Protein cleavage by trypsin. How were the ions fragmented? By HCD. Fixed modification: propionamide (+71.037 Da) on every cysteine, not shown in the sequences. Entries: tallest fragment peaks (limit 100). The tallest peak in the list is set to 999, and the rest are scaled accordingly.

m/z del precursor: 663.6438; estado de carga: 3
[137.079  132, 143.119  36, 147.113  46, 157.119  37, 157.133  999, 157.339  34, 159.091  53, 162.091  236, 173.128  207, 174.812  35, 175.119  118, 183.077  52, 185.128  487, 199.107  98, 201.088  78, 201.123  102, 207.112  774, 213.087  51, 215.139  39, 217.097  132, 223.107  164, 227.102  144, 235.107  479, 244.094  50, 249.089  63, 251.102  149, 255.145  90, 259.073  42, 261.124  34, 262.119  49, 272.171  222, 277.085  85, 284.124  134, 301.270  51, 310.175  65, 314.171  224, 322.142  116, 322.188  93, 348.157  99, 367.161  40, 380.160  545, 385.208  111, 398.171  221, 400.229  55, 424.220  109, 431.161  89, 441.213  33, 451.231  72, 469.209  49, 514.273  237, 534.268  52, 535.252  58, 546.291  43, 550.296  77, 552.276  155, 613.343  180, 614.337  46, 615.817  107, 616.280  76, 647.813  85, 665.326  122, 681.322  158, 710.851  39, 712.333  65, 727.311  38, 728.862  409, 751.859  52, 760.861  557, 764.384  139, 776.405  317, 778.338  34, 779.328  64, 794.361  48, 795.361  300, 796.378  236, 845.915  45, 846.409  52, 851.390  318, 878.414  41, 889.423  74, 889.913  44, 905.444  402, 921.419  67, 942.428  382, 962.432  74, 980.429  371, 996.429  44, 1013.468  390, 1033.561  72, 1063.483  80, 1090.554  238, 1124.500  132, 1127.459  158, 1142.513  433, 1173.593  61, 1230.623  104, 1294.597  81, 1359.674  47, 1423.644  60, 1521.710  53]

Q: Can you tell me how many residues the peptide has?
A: Length: 17 residues.

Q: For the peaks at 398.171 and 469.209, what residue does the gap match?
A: gap=71.038; residue=alanine (A); residue mass=71.037

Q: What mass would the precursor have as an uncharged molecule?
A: 1987.910 Da [(m/z − 1.00728) × 3].

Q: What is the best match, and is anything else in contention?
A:
- FSYAPEGM(ox)GKEYVNQPR [99%]

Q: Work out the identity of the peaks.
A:
y1 175.119
y2 272.171
y3 400.229
y4 514.273
y5 613.343
y6 776.405
y7 905.444
y9 1090.554
y11++ 647.813
y12 1423.644
y12++ 712.333
y13++ 760.861
y14++ 796.378
y16++ 921.419
b2 235.107
b3 398.171
b4 469.209
b14++ 795.361
y2-NH3 255.145
y10-CH4SO 1173.593
y11-CH4SO 1230.623
y11-CH4SO++ 615.817
y13-CH4SO++ 728.862
y13-H2O++ 751.859
y14-CH4SO++ 764.384
y16-CH4SO++ 889.423
b2-H2O 217.097
b3-H2O 380.160
a2 207.112
a4 441.213
int(PEG) 284.124
int(SYA) 322.142
int(PEGM(ox)) 431.161
Further peaks fit a co-eluting peptide: SLM(ox)EGEDVEFR (2+), giving b2 201.123, y2 322.188, b3 348.157, y3 451.231, y4 550.296, y5 665.326, y7 851.390, y8 980.429, y9 1127.459